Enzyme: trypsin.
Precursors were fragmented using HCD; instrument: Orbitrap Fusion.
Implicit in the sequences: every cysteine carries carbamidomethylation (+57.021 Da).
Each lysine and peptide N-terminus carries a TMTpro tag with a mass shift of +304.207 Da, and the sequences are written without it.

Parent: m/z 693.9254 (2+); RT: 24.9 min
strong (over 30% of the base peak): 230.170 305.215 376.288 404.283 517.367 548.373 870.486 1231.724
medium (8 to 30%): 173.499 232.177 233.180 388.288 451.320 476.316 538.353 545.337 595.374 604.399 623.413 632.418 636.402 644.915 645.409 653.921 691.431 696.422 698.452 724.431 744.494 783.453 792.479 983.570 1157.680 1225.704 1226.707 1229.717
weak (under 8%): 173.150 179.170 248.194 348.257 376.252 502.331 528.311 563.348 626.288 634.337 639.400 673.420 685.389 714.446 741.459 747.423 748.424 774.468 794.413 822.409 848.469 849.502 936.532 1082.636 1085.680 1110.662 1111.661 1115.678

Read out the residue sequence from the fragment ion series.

The precursor m/z of 693.9254 at charge 2+ translates to a neutral mass of 1385.836 Da.

y ladder as read from the C-terminus, with water plus a proton (19.018) as the base:
y1 451.320: +432.302 = K(+304.21)
y2 538.353: +87.033 = S
y3 595.374: +57.021 = G
y4 696.422: +101.048 = T
y5 783.453: +87.031 = S
y6 870.486: +87.033 = S
y7 983.570: +113.084 = L/I
Delta mass, final y ion to intact peptide (MH+): 403.27 = V with the terminal +304.21

b ions in order from the N-terminus, measured from a proton (1.007):
b1 404.283: +403.276 = V with the terminal +304.21
b2 517.367: +113.084 = L/I
b3 604.399: +87.032 = S
b4 691.431: +87.032 = S
b5 792.479: +101.048 = T
b6 849.502: +57.023 = G
b7 936.532: +87.030 = S
From the last b ion to the whole peptide (MH+ - H2O): 432.30 = K(+304.21)

The peptide comes out as VISSTGSK, calculated mass 1385.838 Da. The steps do not tell L from I, so the letters chosen there are not shown by the ladders.

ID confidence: 99%
Identified fragments:
mz,ion
305.215,cleaved tag
376.288,a1
404.283,b1
451.320,y1
517.367,b2
538.353,y2
595.374,y3
604.399,b3
673.420,b4-H2O
691.431,b4
696.422,y4
774.468,b5-H2O
783.453,y5
792.479,b5
849.502,b6
870.486,y6
936.532,b7
983.570,y7